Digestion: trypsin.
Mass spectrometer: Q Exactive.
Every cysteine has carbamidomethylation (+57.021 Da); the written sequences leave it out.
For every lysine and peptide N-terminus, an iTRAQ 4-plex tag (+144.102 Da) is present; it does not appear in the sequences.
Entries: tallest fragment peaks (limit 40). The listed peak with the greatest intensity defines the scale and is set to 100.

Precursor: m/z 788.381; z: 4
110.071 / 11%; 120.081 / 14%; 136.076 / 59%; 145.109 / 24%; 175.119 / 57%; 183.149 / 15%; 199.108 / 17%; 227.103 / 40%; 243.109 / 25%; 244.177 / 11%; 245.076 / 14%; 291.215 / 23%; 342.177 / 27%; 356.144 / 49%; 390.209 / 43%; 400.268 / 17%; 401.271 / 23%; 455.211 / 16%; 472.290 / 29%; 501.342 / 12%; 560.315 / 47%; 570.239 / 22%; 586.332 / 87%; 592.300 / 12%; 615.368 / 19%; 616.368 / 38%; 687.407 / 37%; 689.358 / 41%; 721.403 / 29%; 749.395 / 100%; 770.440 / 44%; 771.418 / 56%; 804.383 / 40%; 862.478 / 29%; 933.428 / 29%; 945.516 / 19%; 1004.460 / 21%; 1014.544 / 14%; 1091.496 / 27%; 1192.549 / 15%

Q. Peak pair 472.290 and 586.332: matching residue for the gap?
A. The two peaks differ by 114.042; this matches asparagine (N), residue mass 114.043.

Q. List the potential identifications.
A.
1. VLDNYLTSPLPEEVDETSAEDEGISQR - very strong

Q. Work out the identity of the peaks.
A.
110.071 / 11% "none"; 120.081 / 14% "none"; 136.076 / 59% "immonium Y"; 145.109 / 24% "whole tag"; 175.119 / 57% "y1"; 183.149 / 15% "none"; 199.108 / 17% "internal PE-CO"; 227.103 / 40% "internal PE"; 243.109 / 25% "none"; 244.177 / 11% "b1"; 245.076 / 14% "internal DE"; 291.215 / 23% "none"; 342.177 / 27% "none"; 356.144 / 49% "internal PEE"; 390.209 / 43% "y3"; 400.268 / 17% "none"; 401.271 / 23% "none"; 455.211 / 16% "internal PEEV"; 472.290 / 29% "b3"; 501.342 / 12% "none"; 560.315 / 47% "y5"; 570.239 / 22% "internal PEEVD"; 586.332 / 87% "b4"; 592.300 / 12% "none"; 615.368 / 19% "none"; 616.368 / 38% "none"; 687.407 / 37% "none"; 689.358 / 41% "y6"; 721.403 / 29% "a5"; 749.395 / 100% "b5"; 770.440 / 44% "none"; 771.418 / 56% "none"; 804.383 / 40% "y7"; 862.478 / 29% "b6"; 933.428 / 29% "y8"; 945.516 / 19% "b7-H2O"; 1004.460 / 21% "y9"; 1014.544 / 14% "none"; 1091.496 / 27% "y10"; 1192.549 / 15% "y11"